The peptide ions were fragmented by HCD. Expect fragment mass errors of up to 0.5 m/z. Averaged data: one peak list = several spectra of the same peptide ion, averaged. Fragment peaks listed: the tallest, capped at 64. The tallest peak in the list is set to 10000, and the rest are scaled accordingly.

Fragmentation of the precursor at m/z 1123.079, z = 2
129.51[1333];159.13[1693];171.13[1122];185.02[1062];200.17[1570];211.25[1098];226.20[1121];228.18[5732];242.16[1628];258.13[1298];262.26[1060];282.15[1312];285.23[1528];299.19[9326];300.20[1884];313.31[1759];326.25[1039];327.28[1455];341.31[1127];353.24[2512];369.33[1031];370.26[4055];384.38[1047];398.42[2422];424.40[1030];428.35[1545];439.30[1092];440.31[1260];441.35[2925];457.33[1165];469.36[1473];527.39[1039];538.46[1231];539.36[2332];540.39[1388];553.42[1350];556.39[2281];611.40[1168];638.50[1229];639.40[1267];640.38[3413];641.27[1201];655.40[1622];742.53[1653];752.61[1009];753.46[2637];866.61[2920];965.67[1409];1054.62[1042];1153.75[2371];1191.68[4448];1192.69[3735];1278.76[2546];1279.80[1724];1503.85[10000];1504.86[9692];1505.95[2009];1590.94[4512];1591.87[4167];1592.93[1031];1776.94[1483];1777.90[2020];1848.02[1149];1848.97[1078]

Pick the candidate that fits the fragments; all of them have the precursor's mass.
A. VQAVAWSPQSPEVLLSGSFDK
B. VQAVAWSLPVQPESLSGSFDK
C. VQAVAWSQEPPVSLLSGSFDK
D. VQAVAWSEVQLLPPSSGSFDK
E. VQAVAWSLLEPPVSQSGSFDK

Select A (VQAVAWSPQSPEVLLSGSFDK).

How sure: 99%
Fragment annotation:
262.26 → y2
553.42 → y5
640.38 → y6
753.46 → y7
866.61 → y8
965.67 → y9
1191.68 → y11
1278.76 → y12
1503.85 → y14
752.61 → y14++
1590.94 → y15
1776.94 → y16
1848.02 → y17
228.18 → b2
299.19 → b3
398.42 → b4
469.36 → b5
655.40 → b6
742.53 → b7
1054.62 → b10
211.25 → b2-NH3
282.15 → b3-NH3
638.50 → b6-NH3
200.17 → a2
370.26 → a4
441.35 → a5
159.13 → immonium W
641.27 → y6 M+1
1192.69 → y11 M+1
1279.80 → y12 M+1
1504.86 → y14 M+1
1591.87 → y15 M+1
1777.90 → y16 M+1
1848.97 → y17 M+1